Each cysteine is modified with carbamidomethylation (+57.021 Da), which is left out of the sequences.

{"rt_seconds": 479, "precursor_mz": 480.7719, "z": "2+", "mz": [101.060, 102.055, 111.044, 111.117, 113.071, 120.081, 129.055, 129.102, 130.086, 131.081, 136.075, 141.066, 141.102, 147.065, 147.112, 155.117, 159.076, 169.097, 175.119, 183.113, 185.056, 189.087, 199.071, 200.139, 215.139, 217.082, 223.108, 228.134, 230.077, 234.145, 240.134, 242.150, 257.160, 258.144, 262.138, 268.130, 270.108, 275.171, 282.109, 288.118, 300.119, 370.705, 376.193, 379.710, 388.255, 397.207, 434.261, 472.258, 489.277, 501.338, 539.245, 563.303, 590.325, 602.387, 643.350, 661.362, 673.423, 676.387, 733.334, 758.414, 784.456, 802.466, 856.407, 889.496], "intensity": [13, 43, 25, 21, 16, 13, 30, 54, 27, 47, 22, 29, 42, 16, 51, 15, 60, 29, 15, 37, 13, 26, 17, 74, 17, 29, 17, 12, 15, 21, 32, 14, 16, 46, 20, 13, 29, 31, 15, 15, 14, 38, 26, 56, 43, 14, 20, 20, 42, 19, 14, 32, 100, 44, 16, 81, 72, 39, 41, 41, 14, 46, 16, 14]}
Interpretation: ASEATLLQK
Estimated confidence: firm, 99%
Chemical formula: C41H73N11O15
Mass error: +0.5 ppm
Neutral mass: 959.529 Da
Peak identities:
147.11 y1
275.17 y2
388.26 y3
501.34 y4
602.39 y5
673.42 y6
802.47 y7
889.50 y8
159.08 b2
288.12 b3
129.10 y1-H2O
130.09 y1-NH3
257.16 y2-H2O
258.14 y2-NH3
784.46 y7-H2O
141.07 b2-H2O
270.11 b3-H2O
131.08 a2
472.26 precursor-NH3^2+
102.06 immonium E

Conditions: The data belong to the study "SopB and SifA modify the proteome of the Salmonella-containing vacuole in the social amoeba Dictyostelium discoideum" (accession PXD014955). The study's record names Dictyostelium discoideum and Salmonella enterica subsp. enterica serovar Typhimurium str. 14028S. Experimental condition: fraction: gel slice 7. Protease used: trypsin. Setup: Q Exactive, HCD.